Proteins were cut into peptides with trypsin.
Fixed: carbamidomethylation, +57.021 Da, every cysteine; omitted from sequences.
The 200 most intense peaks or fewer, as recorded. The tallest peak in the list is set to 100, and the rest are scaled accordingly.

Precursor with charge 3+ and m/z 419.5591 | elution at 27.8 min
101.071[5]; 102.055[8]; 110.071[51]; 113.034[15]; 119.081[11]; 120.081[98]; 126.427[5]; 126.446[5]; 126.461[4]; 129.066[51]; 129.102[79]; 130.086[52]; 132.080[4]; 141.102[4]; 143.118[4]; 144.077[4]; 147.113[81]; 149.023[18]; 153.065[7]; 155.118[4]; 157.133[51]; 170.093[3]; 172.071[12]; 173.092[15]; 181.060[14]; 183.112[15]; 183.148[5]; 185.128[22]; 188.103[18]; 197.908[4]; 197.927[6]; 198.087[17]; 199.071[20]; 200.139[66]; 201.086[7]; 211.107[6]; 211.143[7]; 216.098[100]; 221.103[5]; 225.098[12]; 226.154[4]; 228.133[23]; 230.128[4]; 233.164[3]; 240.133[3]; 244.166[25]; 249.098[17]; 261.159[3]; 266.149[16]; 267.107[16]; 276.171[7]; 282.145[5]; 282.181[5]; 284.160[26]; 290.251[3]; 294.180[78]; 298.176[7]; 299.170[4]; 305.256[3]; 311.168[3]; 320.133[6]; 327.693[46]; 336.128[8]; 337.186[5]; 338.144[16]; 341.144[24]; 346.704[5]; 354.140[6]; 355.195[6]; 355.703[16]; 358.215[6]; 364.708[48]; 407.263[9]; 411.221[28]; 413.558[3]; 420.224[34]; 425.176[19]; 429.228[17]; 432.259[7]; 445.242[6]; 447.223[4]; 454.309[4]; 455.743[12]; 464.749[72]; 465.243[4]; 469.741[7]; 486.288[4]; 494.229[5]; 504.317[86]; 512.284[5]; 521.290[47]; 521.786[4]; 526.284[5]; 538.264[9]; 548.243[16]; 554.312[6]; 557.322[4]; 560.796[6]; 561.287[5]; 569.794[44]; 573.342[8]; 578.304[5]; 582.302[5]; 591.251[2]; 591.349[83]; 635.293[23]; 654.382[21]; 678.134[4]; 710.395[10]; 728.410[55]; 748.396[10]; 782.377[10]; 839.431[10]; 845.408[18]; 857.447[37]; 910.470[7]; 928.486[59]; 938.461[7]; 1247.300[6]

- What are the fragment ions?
  216.098 b(2), 120.081 imm(F), 504.317 y(4), 591.349 y(5), 147.113 y(1), 129.102 y(1)-H2O, 294.180 y(2), 464.749 y(8)++, 200.139 internal NI-CO, 928.486 y(8), 728.410 y(6), 130.086 y(1)-NH3, 157.133 internal IA-CO, 110.071 imm(H), 364.708 y(6)++, 521.290 y(9)++, 569.794 y(10)-NH3++, 857.447 y(7), 228.133 internal NI, 185.128 internal IA, 199.071 b(2)-NH3, 425.176 internal AEHS, 188.103 a(2), 249.098 internal EH-H2O, 198.087 b(2)-H2O, 429.228 y(7)++, 267.107 internal EH, 338.144 internal AEH, 355.703 y(6)-H2O++, 173.092 internal AE-CO, 455.743 y(8)-H2O++, 225.098 internal HS, 839.431 y(7)-H2O, 710.395 y(6)-H2O, 407.263 y(3), 573.342 y(5)-H2O, 102.055 imm(E), 336.128 internal EHS-H2O, 201.086 internal AE, 276.171 y(2)-H2O, 910.470 y(8)-H2O, 298.176 internal SPL, 211.143 internal PL, 354.140 internal EHS, 358.215 internal PLF, 445.242 internal SPLF, 320.133 internal AEH-H2O, 512.284 y(9)-H2O++, 578.304 y(10)++, 183.148 internal PL-CO, 299.170 internal NIA, 413.558 prec-H2O+++, 311.168 b(3)-H2O, 233.164 internal LF-CO, 261.159 internal LF

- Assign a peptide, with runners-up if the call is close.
  TNIAEHSPLFK (confident)

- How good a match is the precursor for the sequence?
  Calculation gives m/z 419.5593, hence an error of -0.5 ppm.

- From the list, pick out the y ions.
  y1, y2, y3, y4, y5, y6, y7, y8, y9 and y10.

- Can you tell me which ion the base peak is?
  At m/z 216.098: b(2), corresponding to the first 2 residues (TN), charge 1+.